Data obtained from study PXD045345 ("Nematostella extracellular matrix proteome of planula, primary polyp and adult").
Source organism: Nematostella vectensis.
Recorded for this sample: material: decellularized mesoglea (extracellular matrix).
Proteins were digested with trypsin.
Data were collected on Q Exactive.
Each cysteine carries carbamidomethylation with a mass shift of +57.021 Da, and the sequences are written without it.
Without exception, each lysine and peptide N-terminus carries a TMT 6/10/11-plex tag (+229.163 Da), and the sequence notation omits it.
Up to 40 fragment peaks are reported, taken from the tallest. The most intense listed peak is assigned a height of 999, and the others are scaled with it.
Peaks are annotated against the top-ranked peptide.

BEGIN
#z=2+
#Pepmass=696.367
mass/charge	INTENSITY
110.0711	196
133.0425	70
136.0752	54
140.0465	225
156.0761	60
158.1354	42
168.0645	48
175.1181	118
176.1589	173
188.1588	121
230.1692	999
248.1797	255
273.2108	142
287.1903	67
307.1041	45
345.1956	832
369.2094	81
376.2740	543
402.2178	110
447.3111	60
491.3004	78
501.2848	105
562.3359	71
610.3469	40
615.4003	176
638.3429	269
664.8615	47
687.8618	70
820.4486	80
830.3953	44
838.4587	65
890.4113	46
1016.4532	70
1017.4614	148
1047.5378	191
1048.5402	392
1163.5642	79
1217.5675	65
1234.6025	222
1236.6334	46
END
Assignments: y(1) +K (376.2740), y(2) +D (491.3004), y(3) +A (562.3359), y(9) (1047.5378), b(1) +N[+0.9840] (345.1956), b(2) +G (402.2178), b(7) (830.3953), b(9) +AD (1016.4532), intact tag (230.1692)
Suggested sequence: N[+0.9840]GGAGGWADK (0.99)
PTMs: deamidation on N1
Organism: Nematostella vectensis
Measured neutral mass: 1390.719 Da
Order not fixed by the main ion series: G3-W7